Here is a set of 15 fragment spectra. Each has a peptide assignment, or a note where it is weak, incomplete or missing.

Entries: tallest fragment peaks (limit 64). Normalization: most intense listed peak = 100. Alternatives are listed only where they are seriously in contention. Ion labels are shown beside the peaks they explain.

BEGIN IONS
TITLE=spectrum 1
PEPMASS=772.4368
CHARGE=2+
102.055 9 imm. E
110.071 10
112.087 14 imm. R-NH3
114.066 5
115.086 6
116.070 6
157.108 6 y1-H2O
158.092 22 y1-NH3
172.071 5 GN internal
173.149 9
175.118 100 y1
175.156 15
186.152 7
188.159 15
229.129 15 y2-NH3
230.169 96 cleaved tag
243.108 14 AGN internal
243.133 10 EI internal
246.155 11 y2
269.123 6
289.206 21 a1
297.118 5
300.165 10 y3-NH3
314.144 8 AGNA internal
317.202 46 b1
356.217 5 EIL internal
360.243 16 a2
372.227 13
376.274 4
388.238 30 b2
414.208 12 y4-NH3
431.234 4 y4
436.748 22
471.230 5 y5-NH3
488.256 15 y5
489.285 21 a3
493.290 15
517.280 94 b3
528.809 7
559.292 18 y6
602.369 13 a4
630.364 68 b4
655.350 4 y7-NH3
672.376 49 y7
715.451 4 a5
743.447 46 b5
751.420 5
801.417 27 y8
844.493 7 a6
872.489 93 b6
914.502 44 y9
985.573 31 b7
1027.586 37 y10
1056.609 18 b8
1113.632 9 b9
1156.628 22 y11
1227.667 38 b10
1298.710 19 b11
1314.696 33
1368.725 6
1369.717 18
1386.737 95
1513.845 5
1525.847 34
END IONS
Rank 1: (+229.16)-SAEILELAGNAAR (99%)

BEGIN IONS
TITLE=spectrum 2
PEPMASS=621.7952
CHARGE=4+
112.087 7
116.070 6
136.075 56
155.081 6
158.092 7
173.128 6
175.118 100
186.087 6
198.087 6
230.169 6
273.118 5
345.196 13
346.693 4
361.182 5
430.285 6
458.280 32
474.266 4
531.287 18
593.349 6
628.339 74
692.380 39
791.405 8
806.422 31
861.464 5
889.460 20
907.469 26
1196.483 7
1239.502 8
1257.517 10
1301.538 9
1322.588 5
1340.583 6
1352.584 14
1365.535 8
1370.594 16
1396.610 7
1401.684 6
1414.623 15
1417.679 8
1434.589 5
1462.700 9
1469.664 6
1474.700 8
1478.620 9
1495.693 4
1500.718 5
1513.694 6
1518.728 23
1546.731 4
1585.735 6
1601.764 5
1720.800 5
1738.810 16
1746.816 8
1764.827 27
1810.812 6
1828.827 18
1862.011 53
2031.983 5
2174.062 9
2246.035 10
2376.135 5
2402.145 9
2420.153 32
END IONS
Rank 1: no peptide assigned

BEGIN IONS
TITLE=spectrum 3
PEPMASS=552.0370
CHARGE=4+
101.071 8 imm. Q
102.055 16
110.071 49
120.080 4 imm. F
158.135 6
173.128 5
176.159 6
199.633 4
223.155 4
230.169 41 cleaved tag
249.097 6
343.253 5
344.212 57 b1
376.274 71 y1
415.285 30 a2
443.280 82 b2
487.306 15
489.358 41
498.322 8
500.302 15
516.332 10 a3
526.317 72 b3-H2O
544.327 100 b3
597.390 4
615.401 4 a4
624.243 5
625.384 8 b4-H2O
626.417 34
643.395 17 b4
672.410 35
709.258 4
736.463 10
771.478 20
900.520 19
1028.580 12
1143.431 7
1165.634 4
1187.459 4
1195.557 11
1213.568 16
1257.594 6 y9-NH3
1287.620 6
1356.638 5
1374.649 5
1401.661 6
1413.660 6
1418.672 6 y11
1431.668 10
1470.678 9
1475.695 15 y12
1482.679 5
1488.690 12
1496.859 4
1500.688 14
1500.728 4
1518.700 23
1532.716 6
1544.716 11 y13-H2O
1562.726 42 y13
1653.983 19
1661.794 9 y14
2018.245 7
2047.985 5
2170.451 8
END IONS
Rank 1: (+229.16)-NVTVSGSGNVAQFATEK(+229.16), carrying a calcium ion in place of two protons (+37.947 Da) at an undetermined site (40%)

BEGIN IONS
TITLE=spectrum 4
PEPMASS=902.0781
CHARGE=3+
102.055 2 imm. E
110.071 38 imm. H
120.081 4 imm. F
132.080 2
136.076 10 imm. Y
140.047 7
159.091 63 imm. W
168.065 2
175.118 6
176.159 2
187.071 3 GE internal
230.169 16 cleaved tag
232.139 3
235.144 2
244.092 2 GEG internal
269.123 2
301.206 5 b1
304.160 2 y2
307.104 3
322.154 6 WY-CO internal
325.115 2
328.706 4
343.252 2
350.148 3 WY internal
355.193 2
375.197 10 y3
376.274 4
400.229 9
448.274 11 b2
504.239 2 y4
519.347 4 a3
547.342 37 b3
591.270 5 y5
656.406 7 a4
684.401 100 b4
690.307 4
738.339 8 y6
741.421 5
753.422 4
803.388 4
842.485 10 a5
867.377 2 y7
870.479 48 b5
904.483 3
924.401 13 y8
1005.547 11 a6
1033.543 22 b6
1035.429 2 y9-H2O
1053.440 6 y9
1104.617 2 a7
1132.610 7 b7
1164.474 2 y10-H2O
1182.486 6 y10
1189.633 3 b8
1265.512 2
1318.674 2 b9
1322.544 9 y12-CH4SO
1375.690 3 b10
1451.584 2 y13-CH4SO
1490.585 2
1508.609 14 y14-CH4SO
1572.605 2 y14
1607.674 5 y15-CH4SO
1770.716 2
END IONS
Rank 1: (+229.16)-AFVHWYVGEGM(+15.99)EEGEFSEARE (99%)

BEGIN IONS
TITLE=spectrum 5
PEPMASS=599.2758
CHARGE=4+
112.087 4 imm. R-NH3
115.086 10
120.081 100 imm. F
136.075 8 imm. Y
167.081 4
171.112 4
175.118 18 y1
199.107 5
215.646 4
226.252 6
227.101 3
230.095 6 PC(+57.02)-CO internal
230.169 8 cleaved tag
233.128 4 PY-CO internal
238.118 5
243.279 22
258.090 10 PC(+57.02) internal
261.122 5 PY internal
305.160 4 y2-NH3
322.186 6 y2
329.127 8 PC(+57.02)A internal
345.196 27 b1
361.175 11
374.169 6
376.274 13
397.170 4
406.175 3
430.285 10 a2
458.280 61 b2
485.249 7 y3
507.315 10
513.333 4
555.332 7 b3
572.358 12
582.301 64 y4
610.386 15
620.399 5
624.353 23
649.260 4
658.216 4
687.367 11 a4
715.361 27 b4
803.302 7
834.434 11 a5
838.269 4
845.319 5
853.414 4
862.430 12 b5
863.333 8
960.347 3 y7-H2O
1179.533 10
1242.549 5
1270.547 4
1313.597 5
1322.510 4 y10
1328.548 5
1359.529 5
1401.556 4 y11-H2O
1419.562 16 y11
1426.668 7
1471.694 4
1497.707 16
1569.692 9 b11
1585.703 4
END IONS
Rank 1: (+229.16)-DIPC(+57.02)FIPC(+57.02)AIDQDPYFR with a calcium ion in place of two protons (+37.947 Da); the site is not settled (90%)

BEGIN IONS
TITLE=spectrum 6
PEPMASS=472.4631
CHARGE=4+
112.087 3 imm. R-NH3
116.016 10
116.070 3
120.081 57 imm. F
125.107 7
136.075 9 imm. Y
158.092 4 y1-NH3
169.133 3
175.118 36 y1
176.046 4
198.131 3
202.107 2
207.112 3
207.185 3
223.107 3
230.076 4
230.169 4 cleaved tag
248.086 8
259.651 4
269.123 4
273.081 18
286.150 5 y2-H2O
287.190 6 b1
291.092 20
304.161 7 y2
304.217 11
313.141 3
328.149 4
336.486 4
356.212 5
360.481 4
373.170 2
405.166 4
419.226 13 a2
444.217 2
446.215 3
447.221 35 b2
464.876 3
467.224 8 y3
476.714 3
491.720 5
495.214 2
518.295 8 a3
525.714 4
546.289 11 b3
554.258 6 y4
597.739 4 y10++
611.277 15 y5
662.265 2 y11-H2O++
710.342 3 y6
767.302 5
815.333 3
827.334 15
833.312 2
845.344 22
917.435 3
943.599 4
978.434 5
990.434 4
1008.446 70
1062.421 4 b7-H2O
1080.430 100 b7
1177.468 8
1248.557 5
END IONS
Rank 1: (+229.16)-GC(+57.02)VFSFDPVGSYER with a calcium ion in place of two protons (+37.947 Da); the site is not settled (90%)

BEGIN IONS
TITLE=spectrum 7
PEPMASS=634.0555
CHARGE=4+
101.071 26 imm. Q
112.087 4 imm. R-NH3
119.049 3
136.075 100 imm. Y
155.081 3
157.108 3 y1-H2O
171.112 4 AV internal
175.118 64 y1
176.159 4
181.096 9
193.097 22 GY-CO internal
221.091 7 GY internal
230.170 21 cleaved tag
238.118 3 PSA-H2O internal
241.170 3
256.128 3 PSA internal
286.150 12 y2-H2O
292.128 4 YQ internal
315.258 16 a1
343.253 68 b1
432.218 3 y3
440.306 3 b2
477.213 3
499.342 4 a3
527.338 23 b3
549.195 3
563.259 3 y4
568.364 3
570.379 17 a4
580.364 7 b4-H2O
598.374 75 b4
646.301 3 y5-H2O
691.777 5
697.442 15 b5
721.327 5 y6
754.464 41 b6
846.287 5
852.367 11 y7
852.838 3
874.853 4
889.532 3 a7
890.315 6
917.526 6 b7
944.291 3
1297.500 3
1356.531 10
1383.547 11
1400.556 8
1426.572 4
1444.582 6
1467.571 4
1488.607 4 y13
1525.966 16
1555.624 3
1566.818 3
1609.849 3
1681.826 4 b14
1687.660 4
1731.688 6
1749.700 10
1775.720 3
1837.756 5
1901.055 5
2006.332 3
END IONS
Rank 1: (+229.16)-IPSAVGYQPTLATDMGTMQER with a potassium ion in place of a proton (+37.956 Da); the site is not settled (90%)

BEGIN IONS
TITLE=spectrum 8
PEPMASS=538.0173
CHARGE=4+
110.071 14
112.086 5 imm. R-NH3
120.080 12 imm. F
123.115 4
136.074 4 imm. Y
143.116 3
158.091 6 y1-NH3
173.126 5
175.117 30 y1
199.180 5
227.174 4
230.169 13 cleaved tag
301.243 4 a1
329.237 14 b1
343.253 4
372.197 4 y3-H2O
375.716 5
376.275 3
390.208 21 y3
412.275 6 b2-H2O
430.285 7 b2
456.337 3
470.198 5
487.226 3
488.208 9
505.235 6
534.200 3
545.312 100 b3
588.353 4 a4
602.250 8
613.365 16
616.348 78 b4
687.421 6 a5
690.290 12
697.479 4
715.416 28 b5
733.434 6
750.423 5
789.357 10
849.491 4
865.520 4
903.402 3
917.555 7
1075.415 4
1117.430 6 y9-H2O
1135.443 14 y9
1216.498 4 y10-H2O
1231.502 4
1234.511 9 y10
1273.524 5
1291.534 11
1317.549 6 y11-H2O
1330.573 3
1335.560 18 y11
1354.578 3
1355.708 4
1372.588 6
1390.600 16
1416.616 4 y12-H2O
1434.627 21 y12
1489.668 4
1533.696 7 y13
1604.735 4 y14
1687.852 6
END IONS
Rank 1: (+229.16)-VTDAVVTVPAYFNDSQR and a calcium ion in place of two protons (+37.947 Da), position not fixed by the fragments (90%)

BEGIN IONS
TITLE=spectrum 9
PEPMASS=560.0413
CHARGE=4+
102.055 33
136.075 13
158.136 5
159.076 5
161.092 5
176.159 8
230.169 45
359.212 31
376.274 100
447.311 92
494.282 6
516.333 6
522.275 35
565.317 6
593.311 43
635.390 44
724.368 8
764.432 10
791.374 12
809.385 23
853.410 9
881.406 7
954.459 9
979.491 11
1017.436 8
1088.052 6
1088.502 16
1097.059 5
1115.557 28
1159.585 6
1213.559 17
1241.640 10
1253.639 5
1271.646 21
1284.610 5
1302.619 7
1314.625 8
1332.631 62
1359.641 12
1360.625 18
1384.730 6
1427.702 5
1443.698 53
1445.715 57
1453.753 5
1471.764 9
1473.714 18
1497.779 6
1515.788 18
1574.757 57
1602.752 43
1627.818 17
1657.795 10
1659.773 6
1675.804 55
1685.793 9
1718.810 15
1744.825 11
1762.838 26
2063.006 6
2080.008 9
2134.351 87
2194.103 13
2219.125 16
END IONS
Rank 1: no peptide assigned

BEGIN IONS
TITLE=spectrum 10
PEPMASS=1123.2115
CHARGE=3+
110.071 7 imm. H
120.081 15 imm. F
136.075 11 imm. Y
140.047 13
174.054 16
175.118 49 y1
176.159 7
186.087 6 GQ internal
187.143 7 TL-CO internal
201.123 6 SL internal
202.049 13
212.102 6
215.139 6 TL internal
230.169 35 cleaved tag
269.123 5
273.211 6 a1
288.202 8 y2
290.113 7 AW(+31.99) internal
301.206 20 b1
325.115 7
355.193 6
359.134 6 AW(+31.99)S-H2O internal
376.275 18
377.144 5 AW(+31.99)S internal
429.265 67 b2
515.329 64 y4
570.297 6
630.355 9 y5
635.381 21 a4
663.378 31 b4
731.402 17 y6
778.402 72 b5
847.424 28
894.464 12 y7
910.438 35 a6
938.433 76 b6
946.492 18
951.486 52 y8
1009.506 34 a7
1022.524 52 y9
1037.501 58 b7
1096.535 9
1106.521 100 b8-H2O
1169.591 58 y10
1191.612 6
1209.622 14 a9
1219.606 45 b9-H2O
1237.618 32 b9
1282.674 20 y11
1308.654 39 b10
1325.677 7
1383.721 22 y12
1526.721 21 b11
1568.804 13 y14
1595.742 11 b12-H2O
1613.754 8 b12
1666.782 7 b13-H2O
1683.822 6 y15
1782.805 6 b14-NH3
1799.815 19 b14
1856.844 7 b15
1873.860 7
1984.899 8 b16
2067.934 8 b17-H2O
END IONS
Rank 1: (+229.16)-AQPHDC(+57.02)VSLAW(+31.99)SADGQTLFAGYTDNLIR (90%)

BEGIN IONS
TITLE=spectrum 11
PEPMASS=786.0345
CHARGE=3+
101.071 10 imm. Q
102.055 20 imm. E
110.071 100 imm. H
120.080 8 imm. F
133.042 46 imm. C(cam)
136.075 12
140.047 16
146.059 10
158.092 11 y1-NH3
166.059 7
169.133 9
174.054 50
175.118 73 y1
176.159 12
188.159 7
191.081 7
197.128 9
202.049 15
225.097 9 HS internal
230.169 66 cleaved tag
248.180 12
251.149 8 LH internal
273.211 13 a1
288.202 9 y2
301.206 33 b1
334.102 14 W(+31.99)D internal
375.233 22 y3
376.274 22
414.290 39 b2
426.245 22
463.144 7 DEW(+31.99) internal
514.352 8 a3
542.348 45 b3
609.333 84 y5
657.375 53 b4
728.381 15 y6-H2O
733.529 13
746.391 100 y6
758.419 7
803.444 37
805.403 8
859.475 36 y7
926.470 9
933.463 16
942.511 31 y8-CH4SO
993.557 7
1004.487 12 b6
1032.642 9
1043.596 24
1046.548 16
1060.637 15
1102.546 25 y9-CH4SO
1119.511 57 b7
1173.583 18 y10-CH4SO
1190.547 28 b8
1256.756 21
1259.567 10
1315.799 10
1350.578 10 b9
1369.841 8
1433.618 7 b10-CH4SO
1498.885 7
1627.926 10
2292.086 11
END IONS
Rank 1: (+229.16)-ALQDEW(+31.99)DAC(+57.02)M(+15.99)LHSFSLR (85%)

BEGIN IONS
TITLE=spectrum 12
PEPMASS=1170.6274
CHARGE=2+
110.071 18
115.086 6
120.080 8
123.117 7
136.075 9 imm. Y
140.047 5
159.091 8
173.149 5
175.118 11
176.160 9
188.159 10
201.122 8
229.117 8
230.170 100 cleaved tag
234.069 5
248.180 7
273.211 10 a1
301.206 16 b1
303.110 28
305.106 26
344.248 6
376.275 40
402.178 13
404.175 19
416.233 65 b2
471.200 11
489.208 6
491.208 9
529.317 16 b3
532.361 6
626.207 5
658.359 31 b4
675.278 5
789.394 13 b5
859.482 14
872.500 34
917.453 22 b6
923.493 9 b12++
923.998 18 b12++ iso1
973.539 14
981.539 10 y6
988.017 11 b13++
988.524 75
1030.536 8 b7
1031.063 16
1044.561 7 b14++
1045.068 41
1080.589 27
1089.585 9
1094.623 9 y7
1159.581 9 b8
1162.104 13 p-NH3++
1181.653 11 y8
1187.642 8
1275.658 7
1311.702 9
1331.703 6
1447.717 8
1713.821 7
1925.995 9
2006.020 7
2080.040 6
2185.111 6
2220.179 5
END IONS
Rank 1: (+229.16)-ADLEMQIESLK(+229.16)EELAY (99%)

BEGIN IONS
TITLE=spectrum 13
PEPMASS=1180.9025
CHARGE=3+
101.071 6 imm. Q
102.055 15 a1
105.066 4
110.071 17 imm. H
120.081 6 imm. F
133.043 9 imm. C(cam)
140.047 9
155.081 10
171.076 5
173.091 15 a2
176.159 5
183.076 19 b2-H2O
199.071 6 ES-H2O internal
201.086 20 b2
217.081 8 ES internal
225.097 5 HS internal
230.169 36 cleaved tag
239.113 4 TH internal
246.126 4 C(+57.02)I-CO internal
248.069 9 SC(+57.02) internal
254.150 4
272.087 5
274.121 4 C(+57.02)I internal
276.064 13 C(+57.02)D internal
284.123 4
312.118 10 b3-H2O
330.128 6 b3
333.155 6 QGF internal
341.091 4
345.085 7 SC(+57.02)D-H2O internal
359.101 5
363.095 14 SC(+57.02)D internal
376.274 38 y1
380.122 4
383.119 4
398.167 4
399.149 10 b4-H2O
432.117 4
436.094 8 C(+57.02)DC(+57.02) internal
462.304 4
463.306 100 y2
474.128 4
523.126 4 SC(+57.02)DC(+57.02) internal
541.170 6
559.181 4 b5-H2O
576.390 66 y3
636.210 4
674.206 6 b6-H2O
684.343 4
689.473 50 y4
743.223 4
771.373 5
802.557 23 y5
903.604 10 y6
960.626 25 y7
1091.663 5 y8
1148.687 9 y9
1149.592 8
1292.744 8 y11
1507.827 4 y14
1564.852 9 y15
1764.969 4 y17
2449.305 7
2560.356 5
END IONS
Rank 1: EAESC(+57.02)DC(+57.02)IQGFQLTHSLGGGTGSGMGTLLISK(+229.16) (45%) or EAESC(+57.02)DC(+57.02)LQGFQLTHSLGGGTGSGMGTLLISK(+229.16) (45%)
I/L variants: identical fragment masses.

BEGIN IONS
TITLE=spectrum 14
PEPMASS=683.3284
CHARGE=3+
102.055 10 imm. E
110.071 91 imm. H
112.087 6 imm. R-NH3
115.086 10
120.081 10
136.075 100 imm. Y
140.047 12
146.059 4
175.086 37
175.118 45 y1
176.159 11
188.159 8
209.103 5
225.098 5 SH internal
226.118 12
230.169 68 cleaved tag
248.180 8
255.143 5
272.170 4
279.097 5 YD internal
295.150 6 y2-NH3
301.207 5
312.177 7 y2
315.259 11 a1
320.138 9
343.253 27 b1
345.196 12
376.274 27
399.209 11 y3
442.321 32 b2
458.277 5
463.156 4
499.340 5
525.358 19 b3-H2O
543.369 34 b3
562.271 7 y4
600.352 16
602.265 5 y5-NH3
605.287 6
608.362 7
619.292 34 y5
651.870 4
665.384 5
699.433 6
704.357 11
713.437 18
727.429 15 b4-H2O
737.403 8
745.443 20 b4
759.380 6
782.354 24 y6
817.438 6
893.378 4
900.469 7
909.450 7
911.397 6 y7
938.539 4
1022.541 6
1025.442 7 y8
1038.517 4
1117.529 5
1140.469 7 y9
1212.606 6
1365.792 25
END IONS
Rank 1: (+229.16)-LVTW(+15.99)YDNEYGYSHR (90%)

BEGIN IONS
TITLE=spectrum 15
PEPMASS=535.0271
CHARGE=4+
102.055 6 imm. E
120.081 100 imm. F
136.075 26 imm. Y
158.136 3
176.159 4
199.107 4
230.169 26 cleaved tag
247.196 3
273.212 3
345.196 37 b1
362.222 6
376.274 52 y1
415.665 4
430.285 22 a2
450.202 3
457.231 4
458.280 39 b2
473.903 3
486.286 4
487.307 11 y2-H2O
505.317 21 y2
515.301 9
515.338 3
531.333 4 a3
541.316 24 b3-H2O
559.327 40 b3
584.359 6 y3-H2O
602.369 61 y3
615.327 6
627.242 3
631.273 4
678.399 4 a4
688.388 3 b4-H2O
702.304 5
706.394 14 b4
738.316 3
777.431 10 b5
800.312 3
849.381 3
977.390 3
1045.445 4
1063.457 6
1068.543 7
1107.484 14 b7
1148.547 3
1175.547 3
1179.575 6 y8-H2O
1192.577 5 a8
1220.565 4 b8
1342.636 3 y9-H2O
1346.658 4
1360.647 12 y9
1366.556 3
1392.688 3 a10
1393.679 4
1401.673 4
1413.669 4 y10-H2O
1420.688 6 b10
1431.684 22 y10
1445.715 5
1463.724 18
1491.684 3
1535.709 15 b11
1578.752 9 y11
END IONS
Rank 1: (+229.16)-DITFAYEILSDPEK(+229.16) with a potassium ion in place of a proton (+37.956 Da); the site is not settled (90%)

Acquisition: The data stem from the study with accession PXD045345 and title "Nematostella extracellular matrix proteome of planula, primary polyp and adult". Taxon: Nematostella vectensis. The protease used was trypsin. The spectra were recorded on Q Exactive.